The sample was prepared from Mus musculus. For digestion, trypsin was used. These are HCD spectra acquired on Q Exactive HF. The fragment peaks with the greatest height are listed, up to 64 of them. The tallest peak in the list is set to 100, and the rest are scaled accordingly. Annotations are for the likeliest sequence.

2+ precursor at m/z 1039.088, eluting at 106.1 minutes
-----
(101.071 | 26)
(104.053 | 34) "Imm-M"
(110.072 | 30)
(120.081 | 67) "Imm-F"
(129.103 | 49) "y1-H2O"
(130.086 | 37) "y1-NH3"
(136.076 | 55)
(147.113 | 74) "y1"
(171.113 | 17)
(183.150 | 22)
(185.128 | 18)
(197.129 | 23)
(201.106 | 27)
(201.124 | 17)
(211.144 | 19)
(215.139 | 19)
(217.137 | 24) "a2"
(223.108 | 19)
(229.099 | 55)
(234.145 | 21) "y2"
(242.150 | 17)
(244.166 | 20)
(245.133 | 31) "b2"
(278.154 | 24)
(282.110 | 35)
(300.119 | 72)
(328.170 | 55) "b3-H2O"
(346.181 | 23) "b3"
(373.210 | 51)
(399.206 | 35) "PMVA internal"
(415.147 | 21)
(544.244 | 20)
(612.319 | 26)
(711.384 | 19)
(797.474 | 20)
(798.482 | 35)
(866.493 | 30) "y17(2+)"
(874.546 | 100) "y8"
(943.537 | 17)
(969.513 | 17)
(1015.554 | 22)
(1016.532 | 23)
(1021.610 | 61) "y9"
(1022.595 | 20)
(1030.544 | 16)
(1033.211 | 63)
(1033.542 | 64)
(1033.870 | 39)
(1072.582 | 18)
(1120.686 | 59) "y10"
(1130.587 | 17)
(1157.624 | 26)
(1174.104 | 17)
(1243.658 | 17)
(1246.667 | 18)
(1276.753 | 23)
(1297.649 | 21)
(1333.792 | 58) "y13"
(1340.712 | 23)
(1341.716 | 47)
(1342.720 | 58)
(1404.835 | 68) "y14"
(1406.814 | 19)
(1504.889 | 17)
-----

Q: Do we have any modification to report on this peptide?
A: Nope.

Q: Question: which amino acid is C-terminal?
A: The residue is lysine (K).

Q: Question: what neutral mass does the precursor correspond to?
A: 2076.161 Da, i.e. (m/z − 1.00728) × 2.

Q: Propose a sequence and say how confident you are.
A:
1. MLTPMVAGGVVFPGLFLLSK, 0.99

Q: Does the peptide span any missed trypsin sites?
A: No missed sites.

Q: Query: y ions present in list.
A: y1, y2, y8, y9, y10, y13, y14 and y17.